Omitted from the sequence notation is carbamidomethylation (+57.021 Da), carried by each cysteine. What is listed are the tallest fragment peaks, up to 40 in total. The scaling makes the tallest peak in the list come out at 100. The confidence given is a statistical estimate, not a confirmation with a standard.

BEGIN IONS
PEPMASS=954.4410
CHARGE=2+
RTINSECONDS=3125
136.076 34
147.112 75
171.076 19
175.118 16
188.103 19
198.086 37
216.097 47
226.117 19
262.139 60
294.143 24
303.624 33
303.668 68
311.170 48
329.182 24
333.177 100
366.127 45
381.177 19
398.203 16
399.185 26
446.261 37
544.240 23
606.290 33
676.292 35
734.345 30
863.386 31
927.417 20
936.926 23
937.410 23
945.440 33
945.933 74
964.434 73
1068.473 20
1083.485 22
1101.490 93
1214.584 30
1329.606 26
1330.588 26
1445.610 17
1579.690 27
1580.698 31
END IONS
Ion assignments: Y immonium = 136.076, y1 = 147.112, a2 = 188.103, b2-H2O = 198.086, b2 = 216.097, y2 = 262.139, b3-H2O = 311.170, b3 = 329.182, y3 = 333.177, SYD internal = 366.127, b4-H2O = 398.203, b4-NH3 = 399.185, y4 = 446.261, y5 = 606.290, b6-H2O = 676.292, y6 = 734.345, y7 = 863.386, b8-NH3 = 927.417, parent-H2O++ = 945.440, parent-NH3++ = 945.933, y8 = 964.434, y9-H2O = 1083.485, y9 = 1101.490, y10 = 1214.584, y11 = 1329.606, b12-NH3 = 1445.610, y13 = 1579.690, y13 M+1 = 1580.698
ID: QSISYDLHTEQCIADK (0.99)
Modifications: only the fixed ones | Chemical formula: C80H126N22O30S | Theoretical neutral mass: 1906.8731 Da | Intensity explained: 78% | Bonds covered: 13 of 15 | Protein match: Endoribonuclease Dicer (DICER1, Q9UPY3) | Organism: Homo sapiens | Observed mass: 1906.867 Da | Order not shown by the fragments: Q1-S2, S4-Y5

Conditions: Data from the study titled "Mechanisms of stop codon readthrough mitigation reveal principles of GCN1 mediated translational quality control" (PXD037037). The study covers Caenorhabditis elegans and Homo sapiens. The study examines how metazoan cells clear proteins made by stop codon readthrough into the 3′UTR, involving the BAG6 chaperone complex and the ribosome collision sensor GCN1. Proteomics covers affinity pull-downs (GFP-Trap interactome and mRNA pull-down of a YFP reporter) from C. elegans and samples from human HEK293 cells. Protein cleavage by trypsin. Peptides were fragmented with HCD and the spectra were recorded on Q Exactive HF.